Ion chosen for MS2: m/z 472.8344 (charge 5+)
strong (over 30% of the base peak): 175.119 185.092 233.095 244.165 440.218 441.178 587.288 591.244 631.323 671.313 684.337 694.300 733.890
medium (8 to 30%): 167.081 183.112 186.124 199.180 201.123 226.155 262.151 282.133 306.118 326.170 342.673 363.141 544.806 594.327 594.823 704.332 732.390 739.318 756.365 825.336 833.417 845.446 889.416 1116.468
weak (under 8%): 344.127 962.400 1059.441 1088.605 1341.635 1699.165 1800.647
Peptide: QGHGEVLQGIPKGPHMSESESR
Certainty: high
Could also be: -
Elemental formula: C98H158N32O34S
Mass error: +0.7 ppm
Share of listed intensity explained: 27%
Bond coverage: 9 of 21
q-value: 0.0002
Protein match: Transcription termination factor 2 (Ttf2, Q5NC05)
Protein positions: 217-238
Species: Mus musculus
Precursor neutral mass: 2359.136 Da
Residues whose order the peaks leave open: Q1-Q8, G9-I10, P11-K12, S17-E20
Ions assigned: y12^2 (671.313), y1 (175.119), b6-NH3 (591.244), y6 (694.300), y2 (262.151), y7 (825.336), y10 (1116.468), b7-NH3 (704.332), b9-NH3 (889.416), y14^2 (756.365), b3-NH3 (306.118), b4-NH3 (363.141), y9 (1059.441), y12 (1341.635), y8 (962.400)

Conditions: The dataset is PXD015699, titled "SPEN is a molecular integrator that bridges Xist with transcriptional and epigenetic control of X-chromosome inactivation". This one is from Mus musculus. Conditions of this sample: material: nuclear extract; extract: GFP-trap immunoprecipitate. The protein sample was treated with trypsin for digestion. Setup: Q Exactive HF-X, HCD.